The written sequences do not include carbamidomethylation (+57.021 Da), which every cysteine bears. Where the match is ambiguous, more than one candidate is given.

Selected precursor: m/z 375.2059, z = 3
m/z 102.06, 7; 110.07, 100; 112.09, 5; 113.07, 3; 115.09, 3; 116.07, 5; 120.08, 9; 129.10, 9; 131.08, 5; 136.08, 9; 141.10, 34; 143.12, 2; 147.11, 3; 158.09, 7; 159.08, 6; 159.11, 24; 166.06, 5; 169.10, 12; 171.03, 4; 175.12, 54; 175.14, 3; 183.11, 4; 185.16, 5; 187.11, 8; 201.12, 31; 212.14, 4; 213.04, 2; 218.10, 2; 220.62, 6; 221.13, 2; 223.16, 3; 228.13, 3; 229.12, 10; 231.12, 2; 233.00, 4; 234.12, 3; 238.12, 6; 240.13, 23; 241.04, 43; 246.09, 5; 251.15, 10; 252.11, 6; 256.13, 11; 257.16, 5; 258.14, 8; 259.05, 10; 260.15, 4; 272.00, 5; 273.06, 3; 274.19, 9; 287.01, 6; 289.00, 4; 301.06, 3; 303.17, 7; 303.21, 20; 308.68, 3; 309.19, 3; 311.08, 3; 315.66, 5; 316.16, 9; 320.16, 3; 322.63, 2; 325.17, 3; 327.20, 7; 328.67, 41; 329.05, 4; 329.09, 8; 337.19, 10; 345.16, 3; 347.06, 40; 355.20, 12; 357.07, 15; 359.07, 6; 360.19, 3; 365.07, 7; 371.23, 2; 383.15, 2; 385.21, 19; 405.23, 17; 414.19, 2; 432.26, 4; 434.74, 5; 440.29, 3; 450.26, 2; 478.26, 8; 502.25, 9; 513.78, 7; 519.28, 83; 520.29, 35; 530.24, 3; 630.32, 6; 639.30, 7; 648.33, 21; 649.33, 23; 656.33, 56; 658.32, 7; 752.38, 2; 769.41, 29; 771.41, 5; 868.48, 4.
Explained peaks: y1 +R = 175.12 | y2 +V = 274.19 | y3 +M = 405.23 | y4 +N = 519.28 | y5 +H = 656.33 | y5^2+ = 328.67 | y6 +L = 769.41 | y6^2+ = 385.21 | y7 +V = 868.48 | y7^2+ = 434.74 | y8^2+ +S = 478.26 | y9^2+ +A = 513.78 | b2 +PA = 169.10 | b3 +S = 256.13 | b4 +V = 355.20 | b6^2+ +LH = 303.17 | b7^2+ +N = 360.19 | y1-NH3 = 158.09 | y2-NH3 = 257.16 | y4-NH3 = 502.25 | y5-NH3 = 639.30 | y5-NH3^2+ = 320.16 | y6-NH3 = 752.38 | b3-H2O = 238.12 | b4-H2O = 337.19 | a2 = 141.10 | a3 = 228.13 | a4 = 327.20 | int. AS-CO = 131.08 | int. AS = 159.08 | int. SV-CO = 159.11 | int. SV = 187.11 | int. NM-CO = 218.10 | int. LH-CO = 223.16 | int. MV = 231.12 | int. ASV-H2O = 240.13 | int. NM = 246.09 | int. LH = 251.15 | int. HN = 252.11 | int. ASV = 258.14 | int. NMV = 345.16 | int. ASVL = 371.23 | int. HNM = 383.15 | imm H = 110.07 | imm R-NH3 = 112.09
Best candidate: PASVLHNMVR (99%)
Elemental formula: C48H82N16O13S
Error: -0.8 ppm
Cleavages seen: 9 of 9
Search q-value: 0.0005
Order taken from the database: none

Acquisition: The proteins were cleaved with trypsin. The spectra come from Q Exactive HF, and fragmentation was by HCD.